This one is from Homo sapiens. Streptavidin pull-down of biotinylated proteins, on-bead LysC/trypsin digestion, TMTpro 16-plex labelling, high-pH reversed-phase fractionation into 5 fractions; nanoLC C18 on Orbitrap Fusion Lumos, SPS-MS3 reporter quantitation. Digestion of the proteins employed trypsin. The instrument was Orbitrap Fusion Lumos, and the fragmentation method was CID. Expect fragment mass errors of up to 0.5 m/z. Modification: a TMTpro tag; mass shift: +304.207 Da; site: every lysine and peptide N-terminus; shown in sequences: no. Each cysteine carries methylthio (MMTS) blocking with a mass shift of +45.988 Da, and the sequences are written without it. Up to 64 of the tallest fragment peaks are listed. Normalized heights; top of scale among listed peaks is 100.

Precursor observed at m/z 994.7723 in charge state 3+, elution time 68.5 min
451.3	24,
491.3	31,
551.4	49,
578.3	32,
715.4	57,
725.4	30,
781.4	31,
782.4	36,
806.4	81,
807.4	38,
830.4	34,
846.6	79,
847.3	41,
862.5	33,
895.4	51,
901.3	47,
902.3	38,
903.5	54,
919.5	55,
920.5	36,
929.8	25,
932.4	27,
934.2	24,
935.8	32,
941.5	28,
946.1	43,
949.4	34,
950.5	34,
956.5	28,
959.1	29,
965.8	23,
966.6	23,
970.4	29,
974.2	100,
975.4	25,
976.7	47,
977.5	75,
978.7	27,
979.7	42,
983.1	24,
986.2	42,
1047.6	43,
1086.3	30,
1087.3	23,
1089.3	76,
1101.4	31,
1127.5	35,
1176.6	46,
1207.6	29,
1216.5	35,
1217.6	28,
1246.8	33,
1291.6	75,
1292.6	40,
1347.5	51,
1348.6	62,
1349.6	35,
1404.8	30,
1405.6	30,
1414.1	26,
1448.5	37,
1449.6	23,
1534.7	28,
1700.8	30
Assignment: GELSDLGAEDGWTMDAEADHSGGSDR
Conf.: 0.99
PTMs: only the fixed ones | Calculated monoisotopic mass: 2981.2906 Da | Share of listed intensity explained: 51% | Source protein: A-kinase anchor protein 1, mitochondrial (AKAP1, Q92667) | Position in protein: 550-575 | Species: Homo sapiens | Neutral mass: 2981.295 Da | Order not shown by the fragments: G1-D5, G7-A8, A16-E17, S21-D25
Peak identities:
451.3	24 [y9++],
491.3	31 [y5 or b2],
551.4	49 [y11++],
578.3	32 [y6],
715.4	57 [y7],
725.4	30 [none],
781.4	31 [none],
782.4	36 [none],
806.4	81 [b5],
807.4	38 [b5 iso1],
830.4	34 [y8],
846.6	79 [y16++],
847.3	41 [none],
862.5	33 [none],
895.4	51 [none],
901.3	47 [y9],
902.3	38 [none],
903.5	54 [none],
919.5	55 [b6],
920.5	36 [b6 iso1],
929.8	25 [none],
932.4	27 [b15-H2O++],
934.2	24 [none],
935.8	32 [none],
941.5	28 [b15++],
946.1	43 [none],
949.4	34 [none],
950.5	34 [none],
956.5	28 [none],
959.1	29 [none],
965.8	23 [none],
966.6	23 [none],
970.4	29 [none],
974.2	100 [none],
975.4	25 [none],
976.7	47 [none],
977.5	75 [none],
978.7	27 [none],
979.7	42 [none],
983.1	24 [none],
986.2	42 [none],
1047.6	43 [b8],
1086.3	30 [none],
1087.3	23 [none],
1089.3	76 [y21++],
1101.4	31 [y11],
1127.5	35 [none],
1176.6	46 [b9],
1207.6	29 [none],
1216.5	35 [y12],
1217.6	28 [y12 iso1],
1246.8	33 [y24++ or b21++],
1291.6	75 [b10],
1292.6	40 [b10 iso1],
1347.5	51 [y13],
1348.6	62 [b11],
1349.6	35 [b11 iso1],
1404.8	30 [b25++],
1405.6	30 [none],
1414.1	26 [none],
1448.5	37 [y14],
1449.6	23 [y14 iso1],
1534.7	28 [b12],
1700.8	30 [none]